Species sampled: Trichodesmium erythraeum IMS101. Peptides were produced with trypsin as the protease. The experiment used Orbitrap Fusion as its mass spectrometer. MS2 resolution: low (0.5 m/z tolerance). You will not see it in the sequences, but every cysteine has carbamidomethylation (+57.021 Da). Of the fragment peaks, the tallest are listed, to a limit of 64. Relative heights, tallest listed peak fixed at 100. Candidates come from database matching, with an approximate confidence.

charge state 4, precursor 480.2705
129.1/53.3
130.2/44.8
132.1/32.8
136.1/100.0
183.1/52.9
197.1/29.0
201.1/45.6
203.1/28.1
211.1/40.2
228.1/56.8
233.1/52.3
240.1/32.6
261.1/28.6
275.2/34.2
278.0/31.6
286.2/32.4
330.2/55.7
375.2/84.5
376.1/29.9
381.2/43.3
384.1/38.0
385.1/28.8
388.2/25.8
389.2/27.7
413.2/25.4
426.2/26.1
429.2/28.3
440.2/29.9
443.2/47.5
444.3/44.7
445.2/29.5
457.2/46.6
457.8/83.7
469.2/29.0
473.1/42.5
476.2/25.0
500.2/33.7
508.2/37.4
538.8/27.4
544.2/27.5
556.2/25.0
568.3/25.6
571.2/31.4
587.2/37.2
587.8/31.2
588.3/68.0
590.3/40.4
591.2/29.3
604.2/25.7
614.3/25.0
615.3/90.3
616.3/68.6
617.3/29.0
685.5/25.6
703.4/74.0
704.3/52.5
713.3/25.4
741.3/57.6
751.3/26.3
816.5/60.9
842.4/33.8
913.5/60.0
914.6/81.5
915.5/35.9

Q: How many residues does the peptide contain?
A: Residues: 18.

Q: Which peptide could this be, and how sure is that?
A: {"KSGGIGDLNYPLLSDIKK": "99%"}

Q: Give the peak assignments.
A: 275.2 = y2, 388.2 = y3, 590.3 = y5, 703.4 = y6, 816.5 = y7, 913.5 = y8, 538.8 = y9++, 568.3 = y16+++, 330.2 = b4, 443.2 = b5, 500.2 = b6, 615.3 = b7, 842.4 = b9, 129.1 = y1-H2O, 685.5 = y6-H2O, 426.2 = b5-NH3, 136.1 = imm Y